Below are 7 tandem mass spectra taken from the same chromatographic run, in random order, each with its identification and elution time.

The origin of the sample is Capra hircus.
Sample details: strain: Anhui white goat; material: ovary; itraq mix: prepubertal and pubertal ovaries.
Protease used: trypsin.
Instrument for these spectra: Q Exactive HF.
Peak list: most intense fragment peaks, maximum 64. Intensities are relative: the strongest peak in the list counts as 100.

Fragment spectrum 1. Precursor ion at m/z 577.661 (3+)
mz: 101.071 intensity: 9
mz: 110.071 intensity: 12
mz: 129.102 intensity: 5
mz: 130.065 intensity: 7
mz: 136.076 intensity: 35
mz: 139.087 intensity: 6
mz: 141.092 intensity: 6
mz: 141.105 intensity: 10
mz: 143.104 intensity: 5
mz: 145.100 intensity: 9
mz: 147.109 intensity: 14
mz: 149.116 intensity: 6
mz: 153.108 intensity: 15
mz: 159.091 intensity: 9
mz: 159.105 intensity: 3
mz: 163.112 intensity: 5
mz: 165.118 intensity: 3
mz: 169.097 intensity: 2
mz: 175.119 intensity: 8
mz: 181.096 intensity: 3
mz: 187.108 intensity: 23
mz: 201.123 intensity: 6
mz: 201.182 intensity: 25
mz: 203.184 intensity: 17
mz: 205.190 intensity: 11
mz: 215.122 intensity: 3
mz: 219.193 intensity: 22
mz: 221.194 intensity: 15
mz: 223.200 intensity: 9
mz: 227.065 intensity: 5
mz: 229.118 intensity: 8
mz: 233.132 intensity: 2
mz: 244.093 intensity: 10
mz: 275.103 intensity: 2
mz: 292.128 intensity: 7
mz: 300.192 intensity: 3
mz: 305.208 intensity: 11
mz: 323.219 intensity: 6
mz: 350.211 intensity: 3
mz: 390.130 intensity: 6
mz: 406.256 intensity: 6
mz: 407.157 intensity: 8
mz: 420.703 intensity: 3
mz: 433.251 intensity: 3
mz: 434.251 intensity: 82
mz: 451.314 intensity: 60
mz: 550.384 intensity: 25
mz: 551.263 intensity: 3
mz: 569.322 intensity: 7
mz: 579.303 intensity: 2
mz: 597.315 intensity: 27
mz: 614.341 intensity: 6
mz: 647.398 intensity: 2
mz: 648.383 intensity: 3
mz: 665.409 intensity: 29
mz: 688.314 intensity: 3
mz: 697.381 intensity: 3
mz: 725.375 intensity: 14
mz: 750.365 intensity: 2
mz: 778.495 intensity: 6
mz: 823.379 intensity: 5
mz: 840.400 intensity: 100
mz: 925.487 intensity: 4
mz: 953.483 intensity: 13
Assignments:
| m/z | ion |
|---|---|
| 451.31 | y1 +K[+304.2054] |
| 550.38 | y2 +V |
| 665.41 | y3 +N[+0.9840] |
| 778.50 | y4 +L |
| 434.25 | b1 +[+304.2054]-E |
| 597.32 | b2 +Y |
| 725.38 | b3 +Q |
| 840.40 | b4 +D |
| 953.48 | b5 +L |
| 647.40 | y3-H2O |
| 648.38 | y3-NH3 |
| 579.30 | b2-H2O |
| 823.38 | b4-NH3 |
| 406.26 | a1 |
| 569.32 | a2 |
| 697.38 | a3 |
| 925.49 | a5 |
| 201.12 | internal DL-CO |
| 229.12 | internal DL |
| 244.09 | internal QD |
| 292.13 | internal YQ |
| 407.16 | internal YQD |
| 101.07 | immonium Q |
| 136.08 | immonium Y |
Sequences that fit:
  [+304.2054]-EYQDLLN[+0.9840]VK[+304.2054] (99%)
Retention time: 41.0 min

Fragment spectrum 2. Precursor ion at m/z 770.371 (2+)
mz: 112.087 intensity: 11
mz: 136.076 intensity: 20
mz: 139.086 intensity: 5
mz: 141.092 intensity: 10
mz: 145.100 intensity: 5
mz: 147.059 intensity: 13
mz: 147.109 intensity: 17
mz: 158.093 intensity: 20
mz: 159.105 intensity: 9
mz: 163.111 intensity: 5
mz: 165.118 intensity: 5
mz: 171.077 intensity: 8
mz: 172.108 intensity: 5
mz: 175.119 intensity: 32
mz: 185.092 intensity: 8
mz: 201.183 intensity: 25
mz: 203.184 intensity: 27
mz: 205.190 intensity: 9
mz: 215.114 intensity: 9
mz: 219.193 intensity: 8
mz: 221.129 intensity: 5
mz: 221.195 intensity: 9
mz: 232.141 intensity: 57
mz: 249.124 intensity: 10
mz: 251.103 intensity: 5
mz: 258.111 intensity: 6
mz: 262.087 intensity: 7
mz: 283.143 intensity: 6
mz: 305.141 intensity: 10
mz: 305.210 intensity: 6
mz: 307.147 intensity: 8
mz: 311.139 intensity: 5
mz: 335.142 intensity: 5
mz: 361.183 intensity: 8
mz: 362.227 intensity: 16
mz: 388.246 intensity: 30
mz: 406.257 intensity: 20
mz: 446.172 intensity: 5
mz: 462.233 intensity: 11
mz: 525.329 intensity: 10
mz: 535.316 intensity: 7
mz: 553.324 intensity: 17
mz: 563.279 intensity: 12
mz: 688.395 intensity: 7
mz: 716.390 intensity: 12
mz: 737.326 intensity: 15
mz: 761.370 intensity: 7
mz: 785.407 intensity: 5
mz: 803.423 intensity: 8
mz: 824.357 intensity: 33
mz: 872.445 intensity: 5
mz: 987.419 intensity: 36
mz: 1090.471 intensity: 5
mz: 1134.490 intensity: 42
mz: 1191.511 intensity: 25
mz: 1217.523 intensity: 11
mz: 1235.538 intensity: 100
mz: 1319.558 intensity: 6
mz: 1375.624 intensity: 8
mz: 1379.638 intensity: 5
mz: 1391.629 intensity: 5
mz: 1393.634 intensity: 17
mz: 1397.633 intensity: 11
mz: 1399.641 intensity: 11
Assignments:
| m/z | ion |
|---|---|
| 175.12 | y1 +R |
| 232.14 | y2 +G |
| 361.18 | y3 +E |
| 462.23 | y4 +T |
| 563.28 | y5 +T |
| 737.33 | y6 +C[+71.0371] |
| 824.36 | y7 +S |
| 987.42 | y8 +Y |
| 1134.49 | y9 +F |
| 406.26 | b1 +[+304.2054]-T |
| 553.32 | b2 +F |
| 716.39 | b3 +Y |
| 803.42 | b4 +S |
| 158.09 | y1-NH3 |
| 215.11 | y2-NH3 |
| 535.32 | b2-H2O |
| 785.41 | b4-H2O |
| 525.33 | a2 |
| 688.40 | a3 |
| 761.37 | p-H2O++ |
| 251.10 | internal YS |
| 262.09 | internal SC[+71.0371] |
| 283.14 | internal FY-CO |
| 311.14 | internal FY |
| 112.09 | immonium R-NH3 |
| 136.08 | immonium Y |
Sequences that fit:
  [+304.2054]-TFYSC[+71.0371]TTEGR (90%)
Retention time: 30.1 min

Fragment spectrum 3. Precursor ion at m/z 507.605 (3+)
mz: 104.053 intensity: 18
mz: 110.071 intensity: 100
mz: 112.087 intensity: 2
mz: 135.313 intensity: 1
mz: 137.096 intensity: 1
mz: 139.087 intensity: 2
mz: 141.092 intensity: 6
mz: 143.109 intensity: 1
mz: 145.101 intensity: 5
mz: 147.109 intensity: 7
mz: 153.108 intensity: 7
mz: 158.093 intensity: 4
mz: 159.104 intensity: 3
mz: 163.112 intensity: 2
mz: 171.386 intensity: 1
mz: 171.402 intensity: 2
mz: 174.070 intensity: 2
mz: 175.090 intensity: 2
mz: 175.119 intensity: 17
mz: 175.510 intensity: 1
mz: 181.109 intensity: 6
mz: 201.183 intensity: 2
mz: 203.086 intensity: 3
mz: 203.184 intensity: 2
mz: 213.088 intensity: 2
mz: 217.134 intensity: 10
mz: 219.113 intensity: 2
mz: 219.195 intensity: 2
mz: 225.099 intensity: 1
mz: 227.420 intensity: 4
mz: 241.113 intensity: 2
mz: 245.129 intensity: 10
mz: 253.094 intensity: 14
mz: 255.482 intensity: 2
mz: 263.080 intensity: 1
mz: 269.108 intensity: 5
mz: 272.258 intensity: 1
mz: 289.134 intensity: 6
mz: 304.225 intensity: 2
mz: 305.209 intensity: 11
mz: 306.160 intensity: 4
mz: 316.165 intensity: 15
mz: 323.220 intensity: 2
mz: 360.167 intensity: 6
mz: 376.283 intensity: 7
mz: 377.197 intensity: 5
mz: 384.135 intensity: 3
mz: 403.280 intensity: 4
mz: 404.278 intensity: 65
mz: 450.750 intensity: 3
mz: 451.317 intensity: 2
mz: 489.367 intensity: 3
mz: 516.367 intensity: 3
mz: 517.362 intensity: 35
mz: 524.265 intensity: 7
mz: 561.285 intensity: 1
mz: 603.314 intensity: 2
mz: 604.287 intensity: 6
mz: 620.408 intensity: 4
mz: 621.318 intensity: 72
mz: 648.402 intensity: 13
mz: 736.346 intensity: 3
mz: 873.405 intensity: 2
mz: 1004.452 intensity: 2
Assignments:
| m/z | ion |
|---|---|
| 175.12 | y1 +R |
| 306.16 | y2 +M |
| 377.20 | y3 +A |
| 524.27 | y4 +F |
| 621.32 | y5 +P |
| 736.35 | y6 +D |
| 873.41 | y7 +H |
| 1004.45 | y8 +M |
| 404.28 | b1 +[+304.2054]-V |
| 517.36 | b2 +I |
| 648.40 | b3 +M |
| 450.75 | b5++ +HD |
| 158.09 | y1-NH3 |
| 289.13 | y2-NH3 |
| 360.17 | y3-NH3 |
| 604.29 | y5-NH3 |
| 376.28 | a1 |
| 489.37 | a2 |
| 620.41 | a3 |
| 175.09 | internal AM-CO |
| 203.09 | internal AM |
| 213.09 | internal DP |
| 217.13 | internal PF-CO |
| 219.11 | internal FA |
| 225.10 | internal HD-CO |
| 241.11 | internal MH-CO |
| 245.13 | internal PF |
| 253.09 | internal HD |
| 269.11 | internal MH |
| 316.17 | internal PFA |
| 384.14 | internal MHD |
| 104.05 | immonium M |
| 110.07 | immonium H |
| 112.09 | immonium R-NH3 |
Sequences that fit:
  [+304.2054]-VIMHDPFAMR (99%)
Retention time: 43.3 min

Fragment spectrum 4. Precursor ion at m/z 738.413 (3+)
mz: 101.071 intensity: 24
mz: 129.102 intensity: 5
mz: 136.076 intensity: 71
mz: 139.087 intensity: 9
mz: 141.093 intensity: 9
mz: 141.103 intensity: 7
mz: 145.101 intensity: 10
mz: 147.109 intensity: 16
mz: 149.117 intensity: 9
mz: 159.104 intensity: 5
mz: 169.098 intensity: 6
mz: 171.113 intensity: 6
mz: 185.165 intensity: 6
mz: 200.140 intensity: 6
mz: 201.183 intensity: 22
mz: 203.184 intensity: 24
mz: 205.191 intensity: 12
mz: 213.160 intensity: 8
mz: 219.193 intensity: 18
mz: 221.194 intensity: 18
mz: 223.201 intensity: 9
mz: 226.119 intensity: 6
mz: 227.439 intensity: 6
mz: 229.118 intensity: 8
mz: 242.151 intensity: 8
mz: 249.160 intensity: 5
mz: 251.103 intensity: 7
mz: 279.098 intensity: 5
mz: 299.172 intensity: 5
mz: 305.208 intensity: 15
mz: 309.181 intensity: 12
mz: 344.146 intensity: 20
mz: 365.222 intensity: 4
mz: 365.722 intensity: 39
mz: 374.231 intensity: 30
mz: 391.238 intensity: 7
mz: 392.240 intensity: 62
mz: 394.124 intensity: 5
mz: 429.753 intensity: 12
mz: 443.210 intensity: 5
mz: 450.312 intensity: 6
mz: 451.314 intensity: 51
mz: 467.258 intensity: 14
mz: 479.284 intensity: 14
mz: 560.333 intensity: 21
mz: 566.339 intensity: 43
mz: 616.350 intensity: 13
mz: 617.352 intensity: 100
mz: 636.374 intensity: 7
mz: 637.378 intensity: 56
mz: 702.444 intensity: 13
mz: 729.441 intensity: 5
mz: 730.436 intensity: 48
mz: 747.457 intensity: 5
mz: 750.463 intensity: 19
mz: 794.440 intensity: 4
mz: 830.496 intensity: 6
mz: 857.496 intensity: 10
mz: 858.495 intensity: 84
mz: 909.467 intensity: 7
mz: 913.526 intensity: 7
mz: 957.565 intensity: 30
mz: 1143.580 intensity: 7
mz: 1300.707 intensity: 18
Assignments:
| m/z | ion |
|---|---|
| 451.31 | y1 +K[+304.2054] |
| 566.34 | y2 +D |
| 637.38 | y3 +A |
| 750.46 | y4 +L |
| 913.53 | y5 +Y |
| 1143.58 | y7 +N[+0.9840]D |
| 392.24 | b1 +[+304.2054]-S |
| 560.33 | b3 +PA |
| 617.35 | b4 +G |
| 730.44 | b5 +L |
| 858.50 | b6 +Q |
| 957.57 | b7 +V |
| 1300.71 | b10 +LN[+0.9840]D |
| 702.44 | a5 |
| 830.50 | a6 |
| 141.10 | internal PA-CO |
| 169.10 | internal PA |
| 171.11 | internal GL |
| 185.17 | internal VL-CO |
| 213.16 | internal VL |
| 226.12 | internal PAG |
| 229.12 | internal LN[+0.9840] |
| 242.15 | internal LQ |
| 251.10 | internal DY-CO |
| 279.10 | internal DY |
| 299.17 | internal GLQ |
| 344.15 | internal LN[+0.9840]D |
| 394.12 | internal N[+0.9840]DY |
| 443.21 | internal VLN[+0.9840]D |
| 467.26 | internal PAGLQ |
| 101.07 | immonium Q |
| 136.08 | immonium Y |
Sequences that fit:
  [+304.2054]-SPAGLQVLN[+0.9840]DYLADK[+304.2054] (98%)
Retention time: 55.5 min

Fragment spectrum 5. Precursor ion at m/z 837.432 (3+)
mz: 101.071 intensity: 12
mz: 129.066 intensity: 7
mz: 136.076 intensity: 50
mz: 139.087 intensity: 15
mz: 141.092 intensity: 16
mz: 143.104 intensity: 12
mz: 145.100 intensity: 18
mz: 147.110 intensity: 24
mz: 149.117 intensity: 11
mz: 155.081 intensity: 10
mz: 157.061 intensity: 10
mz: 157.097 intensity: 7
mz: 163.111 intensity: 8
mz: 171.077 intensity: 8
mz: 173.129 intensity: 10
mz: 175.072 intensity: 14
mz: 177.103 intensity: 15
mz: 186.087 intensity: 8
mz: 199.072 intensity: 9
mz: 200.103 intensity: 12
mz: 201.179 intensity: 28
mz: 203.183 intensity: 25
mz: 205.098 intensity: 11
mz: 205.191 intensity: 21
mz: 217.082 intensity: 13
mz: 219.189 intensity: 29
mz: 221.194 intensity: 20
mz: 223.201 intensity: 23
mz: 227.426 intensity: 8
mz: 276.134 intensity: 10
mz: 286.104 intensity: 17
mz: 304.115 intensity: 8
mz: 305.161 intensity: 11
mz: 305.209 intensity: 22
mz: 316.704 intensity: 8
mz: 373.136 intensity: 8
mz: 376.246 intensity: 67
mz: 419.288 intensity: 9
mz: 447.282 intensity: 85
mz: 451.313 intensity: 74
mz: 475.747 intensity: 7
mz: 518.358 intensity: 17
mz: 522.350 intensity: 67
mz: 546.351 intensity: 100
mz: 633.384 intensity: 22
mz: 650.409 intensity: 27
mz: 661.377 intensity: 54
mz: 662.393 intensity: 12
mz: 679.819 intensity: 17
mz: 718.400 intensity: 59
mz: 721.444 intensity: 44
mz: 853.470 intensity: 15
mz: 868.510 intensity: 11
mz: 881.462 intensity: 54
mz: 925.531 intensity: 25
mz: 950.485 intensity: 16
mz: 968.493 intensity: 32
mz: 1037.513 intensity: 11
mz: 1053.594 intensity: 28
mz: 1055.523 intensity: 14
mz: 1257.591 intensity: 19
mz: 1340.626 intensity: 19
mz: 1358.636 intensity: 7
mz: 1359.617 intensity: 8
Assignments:
| m/z | ion |
|---|---|
| 451.31 | y1 +K[+304.2054] |
| 522.35 | y2 +A |
| 650.41 | y3 +Q |
| 721.44 | y4 +A |
| 868.51 | y5 +F |
| 925.53 | y6 +G |
| 1053.59 | y8 +GA |
| 376.25 | b1 +[+304.2054]-A |
| 447.28 | b2 +A |
| 546.35 | b3 +V |
| 661.38 | b4 +N[+0.9840] |
| 718.40 | b5 +G |
| 881.46 | b6 +Y |
| 968.49 | b7 +S |
| 1055.52 | b8 +S |
| 1257.59 | b10 +SD |
| 1358.64 | b11 +T |
| 633.38 | y3-NH3 |
| 950.49 | b7-H2O |
| 1037.51 | b8-H2O |
| 1340.63 | b11-H2O |
| 419.29 | a2 |
| 518.36 | a3 |
| 853.47 | a6 |
| 129.07 | internal GA |
| 157.06 | internal SS-H2O |
| 157.10 | internal VG |
| 175.07 | internal SS |
| 186.09 | internal GAG |
| 199.07 | internal DT-H2O |
| 200.10 | internal AQ |
| 217.08 | internal DT |
| 276.13 | internal AGF |
| 101.07 | immonium Q |
| 136.08 | immonium Y |
| 305.21 | whole tag |
Sequences that fit:
  [+304.2054]-AAVN[+0.9840]GYSSSDTVGAGFAQAK[+304.2054] (99%)
Retention time: 37.7 min

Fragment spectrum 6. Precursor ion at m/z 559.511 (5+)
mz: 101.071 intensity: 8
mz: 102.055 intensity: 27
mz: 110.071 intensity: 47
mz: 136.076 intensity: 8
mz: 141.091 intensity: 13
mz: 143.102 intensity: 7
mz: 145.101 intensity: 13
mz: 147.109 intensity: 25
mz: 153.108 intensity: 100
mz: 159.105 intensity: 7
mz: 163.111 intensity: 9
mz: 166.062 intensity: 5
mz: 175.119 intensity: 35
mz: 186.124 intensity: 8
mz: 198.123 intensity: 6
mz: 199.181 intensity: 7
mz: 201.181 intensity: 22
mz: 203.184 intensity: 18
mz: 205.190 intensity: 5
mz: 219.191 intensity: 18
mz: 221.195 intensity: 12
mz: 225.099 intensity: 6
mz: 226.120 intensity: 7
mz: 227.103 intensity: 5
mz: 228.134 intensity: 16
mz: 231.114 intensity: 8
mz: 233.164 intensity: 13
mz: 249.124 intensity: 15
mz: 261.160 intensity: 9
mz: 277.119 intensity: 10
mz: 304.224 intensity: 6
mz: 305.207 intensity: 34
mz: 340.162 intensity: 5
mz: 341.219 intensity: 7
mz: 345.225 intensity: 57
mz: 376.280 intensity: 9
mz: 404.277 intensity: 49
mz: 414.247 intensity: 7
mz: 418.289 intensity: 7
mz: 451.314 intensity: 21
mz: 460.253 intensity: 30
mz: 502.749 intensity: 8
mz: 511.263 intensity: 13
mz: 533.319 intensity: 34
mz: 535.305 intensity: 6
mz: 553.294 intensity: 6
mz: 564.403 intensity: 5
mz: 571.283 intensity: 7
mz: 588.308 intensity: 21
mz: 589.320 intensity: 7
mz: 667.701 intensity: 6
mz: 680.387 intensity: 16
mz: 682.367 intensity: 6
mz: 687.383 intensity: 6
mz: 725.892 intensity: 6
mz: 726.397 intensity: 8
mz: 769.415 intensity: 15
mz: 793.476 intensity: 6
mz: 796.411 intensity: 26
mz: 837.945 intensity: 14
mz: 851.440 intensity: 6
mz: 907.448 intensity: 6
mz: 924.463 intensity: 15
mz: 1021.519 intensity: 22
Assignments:
| m/z | ion |
|---|---|
| 175.12 | y1 +R |
| 345.23 | y3 +AV |
| 460.25 | y4 +N[+0.9840] |
| 588.31 | y5 +Q |
| 687.38 | y6 +V |
| 682.37 | y9++ +K[+304.2054]DE |
| 725.89 | y10++ +S |
| 769.42 | y11++ +S |
| 837.95 | y12++ +H |
| 667.70 | y15+++ +LNV |
| 404.28 | b1 +[+304.2054]-V |
| 533.32 | b2 +E |
| 680.39 | b3 +F |
| 793.48 | b4 +L |
| 571.28 | y5-NH3 |
| 376.28 | a1 |
| 341.22 | internal LLN |
| 101.07 | immonium Q |
| 102.06 | immonium E |
| 110.07 | immonium H |
| 726.40 | y10++ isotope |
Sequences that fit:
  [+304.2054]-VEFLLNVHSSK[+304.2054]DEVQN[+0.9840]AVR (99%)
Retention time: 46.8 min

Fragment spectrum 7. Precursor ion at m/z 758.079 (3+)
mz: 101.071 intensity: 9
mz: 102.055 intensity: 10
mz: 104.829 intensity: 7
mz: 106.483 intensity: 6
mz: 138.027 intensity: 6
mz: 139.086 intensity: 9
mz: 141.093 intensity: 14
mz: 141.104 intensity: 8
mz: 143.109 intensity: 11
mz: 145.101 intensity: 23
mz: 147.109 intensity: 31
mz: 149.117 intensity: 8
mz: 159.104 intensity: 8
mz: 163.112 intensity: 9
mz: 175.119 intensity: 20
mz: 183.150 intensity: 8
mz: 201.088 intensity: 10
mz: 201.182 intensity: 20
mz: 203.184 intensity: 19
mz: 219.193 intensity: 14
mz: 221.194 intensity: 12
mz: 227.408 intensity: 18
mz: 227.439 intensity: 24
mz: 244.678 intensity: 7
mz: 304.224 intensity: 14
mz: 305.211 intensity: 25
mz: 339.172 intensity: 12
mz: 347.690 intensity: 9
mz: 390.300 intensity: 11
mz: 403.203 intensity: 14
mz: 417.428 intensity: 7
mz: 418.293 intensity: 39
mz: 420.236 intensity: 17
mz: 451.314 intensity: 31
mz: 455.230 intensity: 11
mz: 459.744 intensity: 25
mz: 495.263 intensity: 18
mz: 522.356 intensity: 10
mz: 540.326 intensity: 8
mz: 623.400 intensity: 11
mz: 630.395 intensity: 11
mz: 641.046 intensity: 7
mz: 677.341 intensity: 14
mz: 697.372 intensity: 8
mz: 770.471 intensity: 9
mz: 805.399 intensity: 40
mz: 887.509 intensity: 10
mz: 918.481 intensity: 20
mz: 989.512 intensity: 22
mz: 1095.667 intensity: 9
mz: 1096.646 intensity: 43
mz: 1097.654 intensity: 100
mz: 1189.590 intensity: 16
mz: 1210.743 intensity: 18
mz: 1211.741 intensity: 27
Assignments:
| m/z | ion |
|---|---|
| 451.31 | y1 +K[+304.2054] |
| 522.36 | y2 +A |
| 623.40 | y3 +T |
| 770.47 | y4 +F |
| 420.24 | b1 +[+304.2054]-N[+0.9840] |
| 677.34 | b3 +QE |
| 805.40 | b4 +Q |
| 918.48 | b5 +L |
| 989.51 | b6 +A |
| 1189.59 | b8 +AE |
| 101.07 | immonium Q |
| 102.06 | immonium E |
| 305.21 | whole tag |
Sequences that fit:
  [+304.2054]-N[+0.9840]QEQLAAELAEFTAK[+304.2054] (99%)
Retention time: 53.9 min